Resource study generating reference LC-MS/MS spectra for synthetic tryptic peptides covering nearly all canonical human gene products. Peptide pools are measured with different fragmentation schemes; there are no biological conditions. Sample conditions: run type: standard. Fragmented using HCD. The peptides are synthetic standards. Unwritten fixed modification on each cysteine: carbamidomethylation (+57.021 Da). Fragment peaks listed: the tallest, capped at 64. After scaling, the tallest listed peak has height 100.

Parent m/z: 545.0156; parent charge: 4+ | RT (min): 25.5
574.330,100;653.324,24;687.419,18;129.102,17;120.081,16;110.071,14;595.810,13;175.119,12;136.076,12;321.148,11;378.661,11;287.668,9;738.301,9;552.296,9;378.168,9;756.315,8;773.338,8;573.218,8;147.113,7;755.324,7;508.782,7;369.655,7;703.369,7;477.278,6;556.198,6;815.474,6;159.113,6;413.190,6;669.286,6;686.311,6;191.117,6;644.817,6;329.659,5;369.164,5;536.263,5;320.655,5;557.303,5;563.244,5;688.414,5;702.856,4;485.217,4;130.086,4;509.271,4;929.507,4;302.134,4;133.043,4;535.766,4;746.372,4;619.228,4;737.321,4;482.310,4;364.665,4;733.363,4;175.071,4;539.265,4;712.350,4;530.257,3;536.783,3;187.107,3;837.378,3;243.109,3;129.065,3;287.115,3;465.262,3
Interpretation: QFHCISVDSSSNQLPSSKR, 99%
PTMs: only the fixed ones
Elemental formula: C90H145N29O32S
Share of listed intensity explained: 70%
Bonds covered: 14 of 18
Order taken from the database: Q1-H3, S16-K18
Peak assignments:
574.330,100 <y5>;653.324,24 <y12++>;687.419,18 <y6>;129.102,17 <none>;120.081,16 <immonium F>;110.071,14 <immonium H>;595.810,13 <y11++>;175.119,12 <y1>;136.076,12 <none>;321.148,11 <none>;378.661,11 <b6-NH3++>;287.668,9 <y5++>;738.301,9 <none>;552.296,9 <y10++>;378.168,9 <b6-H2O++>;756.315,8 <b6-NH3>;773.338,8 <b6>;573.218,8 <b4>;147.113,7 <none>;755.324,7 <b6-H2O>;508.782,7 <y9++>;369.655,7 <none>;703.369,7 <none>;477.278,6 <y4>;556.198,6 <b4-NH3>;815.474,6 <y7>;159.113,6 <int SV-CO>;413.190,6 <b3>;669.286,6 <b5-NH3>;686.311,6 <b5>;191.117,6 <none>;644.817,6 <y12-NH3++>;329.659,5 <none>;369.164,5 <none>;536.263,5 <none>;320.655,5 <none>;557.303,5 <y5-NH3>;563.244,5 <none>;688.414,5 <none>;702.856,4 <y13++>;485.217,4 <b8-H2O++>;130.086,4 <none>;509.271,4 <none>;929.507,4 <y8>;302.134,4 <int SVD>;133.043,4 <immonium C(cam)>;535.766,4 <none>;746.372,4 <y14++>;619.228,4 <none>;737.321,4 <none>;482.310,4 <none>;364.665,4 <none>;733.363,4 <none>;175.071,4 <int SS>;539.265,4 <none>;712.350,4 <none>;530.257,3 <none>;536.783,3 <none>;187.107,3 <int SV>;837.378,3 <none>;243.109,3 <int NQ>;129.065,3 <none>;287.115,3 <b4++>;465.262,3 <y8++>